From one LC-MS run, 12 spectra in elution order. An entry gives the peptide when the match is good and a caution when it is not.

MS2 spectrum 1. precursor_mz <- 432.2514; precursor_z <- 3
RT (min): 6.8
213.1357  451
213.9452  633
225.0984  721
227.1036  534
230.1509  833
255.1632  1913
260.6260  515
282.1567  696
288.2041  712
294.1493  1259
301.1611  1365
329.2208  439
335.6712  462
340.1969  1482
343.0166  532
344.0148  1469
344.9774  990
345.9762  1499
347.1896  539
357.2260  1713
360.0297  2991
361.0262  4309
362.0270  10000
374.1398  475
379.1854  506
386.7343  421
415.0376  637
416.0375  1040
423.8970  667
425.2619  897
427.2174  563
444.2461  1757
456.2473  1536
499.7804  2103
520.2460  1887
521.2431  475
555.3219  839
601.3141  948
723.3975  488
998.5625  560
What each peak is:
  347.1896 y3+
  444.2461 y4+
  386.7343 y6++
  998.5625 y8+
  499.7804 y8++
  723.3975 b6+
  427.2174 y4-NH3+
  555.3219 y5-NH3+
Peptide: KPAPEK[Lactyl]KPAEK
Probability: 30%
Runners-up: KPAPEKK[Lactyl]PAEK [5%]
Measured neutral mass: 1293.732 Da

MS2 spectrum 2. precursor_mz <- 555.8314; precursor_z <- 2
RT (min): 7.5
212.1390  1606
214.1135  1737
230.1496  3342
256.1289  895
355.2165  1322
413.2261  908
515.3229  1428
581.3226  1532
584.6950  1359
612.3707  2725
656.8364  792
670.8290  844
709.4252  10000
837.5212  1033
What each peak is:
  515.3229 y4+
  612.3707 y5+
  709.4252 y6+
  355.2165 y6++
  837.5212 y7+
  256.1289 b3-H2O+
  212.1390 internal TK-H2O
  230.1496 internal TK
Peptide: ATTKPPPAK[Lactyl]K
Probability: 35%
Measured neutral mass: 1109.648 Da

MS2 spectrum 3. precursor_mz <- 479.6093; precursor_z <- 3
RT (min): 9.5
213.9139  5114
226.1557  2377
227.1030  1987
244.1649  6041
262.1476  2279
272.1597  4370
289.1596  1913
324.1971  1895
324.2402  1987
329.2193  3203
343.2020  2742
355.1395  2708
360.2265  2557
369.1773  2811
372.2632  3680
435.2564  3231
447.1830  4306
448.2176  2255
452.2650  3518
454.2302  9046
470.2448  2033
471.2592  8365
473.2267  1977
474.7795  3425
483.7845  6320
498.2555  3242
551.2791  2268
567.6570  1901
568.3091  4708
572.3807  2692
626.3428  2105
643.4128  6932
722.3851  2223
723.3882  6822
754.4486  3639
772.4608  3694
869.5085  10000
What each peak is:
  244.1649 y2+
  372.2632 y3+
  572.3807 y4+
  643.4128 y5+
  772.4608 y6+
  869.5085 y7+
  435.2564 y7++
  483.7845 y8++
  343.2020 b3+
  471.2592 b4+
  568.3091 b5+
  226.1557 y2-H2O+
  754.4486 y6-H2O+
  474.7795 y8-H2O++
  454.2302 b4-NH3+
  551.2791 b5-NH3+
  227.1030 internal PE
  272.1597 internal AK[Lactyl]
  329.2193 internal K[Lactyl]K
  498.2555 internal PEAK[Lactyl]
Peptide: KVDQPPEAK[Lactyl]KPK
Probability: 80%
Runners-up: KVDQPPEAKK[Lactyl]PK [5%]
Species: Homo sapiens
Measured neutral mass: 1435.806 Da

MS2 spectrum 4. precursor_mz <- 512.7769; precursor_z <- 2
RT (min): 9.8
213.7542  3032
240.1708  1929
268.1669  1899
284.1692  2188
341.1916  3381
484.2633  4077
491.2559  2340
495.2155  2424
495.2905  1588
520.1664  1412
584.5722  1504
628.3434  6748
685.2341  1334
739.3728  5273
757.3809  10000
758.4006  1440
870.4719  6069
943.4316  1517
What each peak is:
  284.1692 y2+
  341.1916 y3+
  628.3434 y5+
  757.3809 y6+
  870.4719 y7+
  484.2633 y8++
  268.1669 b3+
  739.3728 y6-H2O+
  240.1708 a3+
Peptide: GPLESK[Lactyl]GHK
Probability: 90%
Species: Homo sapiens
Measured neutral mass: 1023.539 Da

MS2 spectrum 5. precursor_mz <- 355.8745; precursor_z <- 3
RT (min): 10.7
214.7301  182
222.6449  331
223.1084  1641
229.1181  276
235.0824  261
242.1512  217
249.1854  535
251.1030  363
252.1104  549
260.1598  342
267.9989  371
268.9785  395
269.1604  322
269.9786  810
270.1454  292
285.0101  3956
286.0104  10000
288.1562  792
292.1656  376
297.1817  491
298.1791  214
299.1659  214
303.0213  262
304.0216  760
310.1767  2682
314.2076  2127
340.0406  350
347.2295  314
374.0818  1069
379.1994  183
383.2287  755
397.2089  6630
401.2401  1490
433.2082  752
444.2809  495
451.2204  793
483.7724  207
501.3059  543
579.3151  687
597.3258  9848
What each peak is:
  347.2295 y2+
  444.2809 y3+
  222.6449 y3++
  501.3059 y4+
  483.7724 y8++
Peptide: VNHTLGPK[Lactyl]K
Probability: 30%
Runners-up: VNHTLGPKK[Lactyl] [10%]
Measured neutral mass: 1064.602 Da

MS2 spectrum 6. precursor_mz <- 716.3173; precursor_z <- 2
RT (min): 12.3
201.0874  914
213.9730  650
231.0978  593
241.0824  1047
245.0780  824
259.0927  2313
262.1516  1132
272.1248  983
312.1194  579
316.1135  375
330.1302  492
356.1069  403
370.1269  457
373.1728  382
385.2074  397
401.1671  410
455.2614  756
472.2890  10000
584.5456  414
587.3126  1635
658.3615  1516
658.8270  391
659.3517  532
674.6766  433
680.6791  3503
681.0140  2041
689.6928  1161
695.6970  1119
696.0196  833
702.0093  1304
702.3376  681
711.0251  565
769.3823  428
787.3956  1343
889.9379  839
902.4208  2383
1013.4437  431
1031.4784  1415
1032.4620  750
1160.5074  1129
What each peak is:
  472.2890 y3+
  587.3126 y4+
  787.3956 y6+
  902.4208 y7+
  1160.5074 y9+
  272.1248 b3+
  401.1671 b4+
  455.2614 y3-NH3+
  769.3823 y6-H2O+
  373.1728 a4+
  201.0874 internal AE
  231.0978 internal EE-CO
  241.0824 internal EE-H2O
  245.0780 internal ED
  259.0927 internal EE
  312.1194 internal AEE-H2O
  316.1135 internal DEA
  330.1302 internal AEE
Peptide: AAEEEDEADPK[Lactyl]R
Probability: 90%
Species: Homo sapiens
Measured neutral mass: 1430.620 Da

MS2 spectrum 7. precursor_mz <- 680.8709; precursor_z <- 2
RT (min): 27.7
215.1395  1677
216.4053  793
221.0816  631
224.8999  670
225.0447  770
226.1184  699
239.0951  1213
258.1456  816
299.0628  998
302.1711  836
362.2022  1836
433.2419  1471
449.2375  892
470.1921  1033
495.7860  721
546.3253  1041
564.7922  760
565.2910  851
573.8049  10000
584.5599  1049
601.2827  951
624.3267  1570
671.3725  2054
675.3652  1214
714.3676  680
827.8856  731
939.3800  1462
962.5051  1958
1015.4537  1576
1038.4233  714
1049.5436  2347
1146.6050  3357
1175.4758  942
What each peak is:
  362.2022 y3+
  433.2419 y4+
  546.3253 y5+
  675.3652 y6+
  962.5051 y8+
  1049.5436 y9+
  1146.6050 y10+
  573.8049 y10++
  624.3267 y11++
  215.1395 b2+
  258.1456 y2-NH3+
  564.7922 y10-H2O++
  565.2910 y10-NH3++
  601.2827 internal PSSK[Lactyl]E
  714.3676 internal PSSK[Lactyl]EL
Peptide: ITPSSK[Lactyl]ELASQK
Probability: 90%
Species: Homo sapiens
Measured neutral mass: 1359.727 Da

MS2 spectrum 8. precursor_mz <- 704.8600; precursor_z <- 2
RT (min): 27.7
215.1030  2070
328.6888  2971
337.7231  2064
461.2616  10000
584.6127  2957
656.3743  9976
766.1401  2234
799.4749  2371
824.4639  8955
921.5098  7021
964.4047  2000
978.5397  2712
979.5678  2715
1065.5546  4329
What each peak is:
  656.3743 y5+
  824.4639 y7+
  921.5098 y8+
  461.2616 y8++
  978.5397 y9+
  215.1030 b2+
Peptide: VDESGPPAPSK[Lactyl]PR
Probability: 90%
Species: Homo sapiens
Measured neutral mass: 1407.705 Da

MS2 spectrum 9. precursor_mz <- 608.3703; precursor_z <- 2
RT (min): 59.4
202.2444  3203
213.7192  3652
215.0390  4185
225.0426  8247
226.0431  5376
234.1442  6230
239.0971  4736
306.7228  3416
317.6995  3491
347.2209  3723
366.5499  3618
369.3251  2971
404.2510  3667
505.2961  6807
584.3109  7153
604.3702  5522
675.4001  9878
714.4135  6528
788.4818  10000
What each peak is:
  404.2510 y3+
  505.2961 y4+
  604.3702 y5+
  675.4001 y6+
  788.4818 y7+
Peptide: VSQLLAVTGK[Lactyl]K
Probability: 70%
Runners-up: VSQLLAVTGKK[Lactyl] [15%]
Species: Homo sapiens
Measured neutral mass: 1214.726 Da

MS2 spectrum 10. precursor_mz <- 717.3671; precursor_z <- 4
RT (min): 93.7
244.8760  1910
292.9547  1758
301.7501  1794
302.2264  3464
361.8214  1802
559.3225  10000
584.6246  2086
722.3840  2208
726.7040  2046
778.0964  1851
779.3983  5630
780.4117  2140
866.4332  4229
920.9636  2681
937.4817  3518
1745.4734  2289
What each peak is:
  559.3225 y4+
  722.3840 y5+
  779.3983 y6+
  866.4332 y7+
  937.4817 y8+
  920.9636 b18-H2O++
Peptide: KVDLFEASHLGFPTSASAAASGYPSK[Lactyl]R
Probability: 40%
Measured neutral mass: 2865.439 Da

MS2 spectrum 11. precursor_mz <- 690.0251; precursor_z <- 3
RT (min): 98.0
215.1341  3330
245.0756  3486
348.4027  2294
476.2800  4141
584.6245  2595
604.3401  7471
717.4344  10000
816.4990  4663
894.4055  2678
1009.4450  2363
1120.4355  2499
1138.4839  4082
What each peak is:
  476.2800 y3+
  604.3401 y4+
  717.4344 y5+
  816.4990 y6+
  894.4055 b9+
  1009.4450 b10+
  1138.4839 b11+
  245.0756 internal DE
Peptide: APPVDDAEVDELVLQTK[Lactyl]R with an M+1 precursor
Probability: 40%
Measured neutral mass: 2067.053 Da (M+1 peak)

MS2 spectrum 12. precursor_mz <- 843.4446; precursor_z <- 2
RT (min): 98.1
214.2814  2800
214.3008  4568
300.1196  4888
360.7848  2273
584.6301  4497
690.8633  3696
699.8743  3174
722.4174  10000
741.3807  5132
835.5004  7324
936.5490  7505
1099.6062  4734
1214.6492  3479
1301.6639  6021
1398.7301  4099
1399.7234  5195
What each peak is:
  722.4174 y5+
  835.5004 y6+
  936.5490 y7+
  1099.6062 y8+
  1214.6492 y9+
  1301.6639 y10+
  1398.7301 y11+
  699.8743 y11++
  690.8633 y11-H2O++
  741.3807 y12-H2O++
  300.1196 internal PSD
  1399.7234 y11+ isotope
Peptide: VSTPSDYTLSFLK[Lactyl]R
Probability: 90%
Species: Homo sapiens
Measured neutral mass: 1684.875 Da

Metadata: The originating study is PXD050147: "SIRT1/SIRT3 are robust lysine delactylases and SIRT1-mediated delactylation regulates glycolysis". The sample under study is from Homo sapiens. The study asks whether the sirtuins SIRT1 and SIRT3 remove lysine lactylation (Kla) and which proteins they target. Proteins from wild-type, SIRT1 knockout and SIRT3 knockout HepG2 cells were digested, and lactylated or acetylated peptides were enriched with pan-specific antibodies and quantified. Recorded for this sample: strain: HepG2; material: cells; health: hepatoblastoma; genotype: wild type; extract: lysine lactylation peptide enrichment (pan anti-Kla). Protease used: trypsin. Mass spectrometer: Q Exactive HF. Fragmentation method: HCD.